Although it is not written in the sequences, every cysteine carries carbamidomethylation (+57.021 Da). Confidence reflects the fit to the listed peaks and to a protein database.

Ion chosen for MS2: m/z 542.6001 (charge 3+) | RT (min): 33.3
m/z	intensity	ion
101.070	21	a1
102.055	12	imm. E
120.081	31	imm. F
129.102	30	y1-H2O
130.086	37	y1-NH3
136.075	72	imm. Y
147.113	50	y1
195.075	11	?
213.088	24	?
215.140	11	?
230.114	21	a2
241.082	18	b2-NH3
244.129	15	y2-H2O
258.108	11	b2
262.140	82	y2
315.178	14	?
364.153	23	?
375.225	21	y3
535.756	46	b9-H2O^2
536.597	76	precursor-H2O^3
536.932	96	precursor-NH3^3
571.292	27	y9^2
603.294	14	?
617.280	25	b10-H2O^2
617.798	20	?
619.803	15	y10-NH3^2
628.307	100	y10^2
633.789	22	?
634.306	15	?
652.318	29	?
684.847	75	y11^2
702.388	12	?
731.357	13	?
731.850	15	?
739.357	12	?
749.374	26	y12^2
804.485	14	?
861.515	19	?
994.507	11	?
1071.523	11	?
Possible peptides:
1) QELNDRFANYIDK (confidence 99%)
PTMs: none
Calculated monoisotopic mass: 1624.7845 Da
Precursor error: -3.7 ppm
Cleavages seen: 7 of 12
Protein match: Vimentin (VIM, P08670)
Protein positions: 108-120
Neutral mass: 1624.778 Da

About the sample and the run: The sample under study is from Homo sapiens. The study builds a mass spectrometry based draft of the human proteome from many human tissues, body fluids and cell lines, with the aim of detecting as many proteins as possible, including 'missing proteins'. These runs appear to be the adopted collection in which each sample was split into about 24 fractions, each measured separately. Spectra were acquired by HCD fragmentation.